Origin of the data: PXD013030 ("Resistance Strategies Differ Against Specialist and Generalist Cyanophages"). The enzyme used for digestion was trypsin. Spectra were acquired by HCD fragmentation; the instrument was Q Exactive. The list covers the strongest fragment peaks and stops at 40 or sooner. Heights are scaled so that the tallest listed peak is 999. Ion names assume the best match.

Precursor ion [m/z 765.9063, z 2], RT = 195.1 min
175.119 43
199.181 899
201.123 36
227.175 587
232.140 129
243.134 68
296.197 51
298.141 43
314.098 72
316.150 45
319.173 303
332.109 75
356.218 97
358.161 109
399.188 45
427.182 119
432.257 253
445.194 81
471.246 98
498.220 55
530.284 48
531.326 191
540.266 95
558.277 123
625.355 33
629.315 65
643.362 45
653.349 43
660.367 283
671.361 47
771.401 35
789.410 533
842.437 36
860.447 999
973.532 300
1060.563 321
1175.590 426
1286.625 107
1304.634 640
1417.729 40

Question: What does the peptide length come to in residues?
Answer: Peptide length = 14 residues.

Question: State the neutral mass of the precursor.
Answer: That works out to 1529.798 Da: (m/z − 1.00728) × 2.

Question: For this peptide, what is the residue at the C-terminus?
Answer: Arginine [R].

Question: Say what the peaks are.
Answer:
  860.45 y8
  199.18 a2
  1304.63 y12
  227.18 b2
  789.41 y7
  1175.59 y11
  1060.56 y10
  319.17 y3
  973.53 y9
  660.37 y6
  432.26 y4
  531.33 y5
  232.14 y2
  558.28 b5
  358.16 int(LED)
  1286.63 y12-H2O
  471.25 b4
  356.22 b3
  540.27 b5-H2O
  445.19 int(LEDS)
  332.11 int(EDS)
  314.10 int(EDS-H2O)
  243.13 int(LE)
  530.28 a5
  671.36 b6
  316.15 int(DSL)
  643.36 a6
  653.35 b6-H2O
  175.12 y1
  298.14 int(DSL-H2O)
  1417.73 y13
  201.12 int(SL)
  842.44 y8-H2O
  771.40 y7-H2O

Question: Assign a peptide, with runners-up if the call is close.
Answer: {"LLEDSLAEEVLSGR": "almost certain, 99%"}

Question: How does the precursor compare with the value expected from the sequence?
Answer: The calculated m/z equals 765.9041; accordingly, the error equals +2.8 ppm.

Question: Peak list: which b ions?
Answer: b2, b3, b4, b5 and b6.